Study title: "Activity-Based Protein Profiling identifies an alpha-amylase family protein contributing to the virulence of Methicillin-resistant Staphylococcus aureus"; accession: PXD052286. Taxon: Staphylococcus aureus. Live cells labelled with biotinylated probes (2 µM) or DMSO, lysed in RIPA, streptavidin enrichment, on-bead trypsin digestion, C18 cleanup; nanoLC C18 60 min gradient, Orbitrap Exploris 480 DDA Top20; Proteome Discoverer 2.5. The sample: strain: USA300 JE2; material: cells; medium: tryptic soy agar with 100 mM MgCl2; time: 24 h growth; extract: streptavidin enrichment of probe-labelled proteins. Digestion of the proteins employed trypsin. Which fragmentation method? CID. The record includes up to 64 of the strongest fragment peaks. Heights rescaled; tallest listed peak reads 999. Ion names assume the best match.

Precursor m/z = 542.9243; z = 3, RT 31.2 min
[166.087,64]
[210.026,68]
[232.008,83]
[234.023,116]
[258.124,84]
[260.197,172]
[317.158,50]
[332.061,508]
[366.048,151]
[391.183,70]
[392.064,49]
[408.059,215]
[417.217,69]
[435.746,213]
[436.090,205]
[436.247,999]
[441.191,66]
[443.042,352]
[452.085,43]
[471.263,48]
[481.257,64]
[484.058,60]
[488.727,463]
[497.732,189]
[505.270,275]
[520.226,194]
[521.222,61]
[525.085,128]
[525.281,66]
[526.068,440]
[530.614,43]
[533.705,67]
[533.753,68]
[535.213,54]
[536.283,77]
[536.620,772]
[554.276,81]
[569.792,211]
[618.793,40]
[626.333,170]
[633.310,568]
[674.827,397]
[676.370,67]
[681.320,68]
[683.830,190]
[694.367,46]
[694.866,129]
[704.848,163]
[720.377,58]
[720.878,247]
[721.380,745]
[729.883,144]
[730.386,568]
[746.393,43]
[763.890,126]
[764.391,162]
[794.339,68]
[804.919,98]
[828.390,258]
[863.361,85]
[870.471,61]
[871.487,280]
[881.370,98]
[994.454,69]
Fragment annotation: y3 +DEK = 391.183 | y4 +E = 520.226 | y5 +I = 633.310 | y5^2 = 317.158 | y6 +L = 746.393 | y7^2 +S = 417.217 | y12^2 = 683.830 | b7 = 794.339 | b8 +S = 881.370 | b9 +L = 994.454 | b8-H2O = 863.361
Shortlist:
#1 M[Oxidation]IPSYGESLIEDEK	0.90
Theoretical neutral mass: 1625.7495 Da
Precursor mass error: +1.0 ppm
Bond coverage: 6 of 13
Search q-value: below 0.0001
Species: Staphylococcus aureus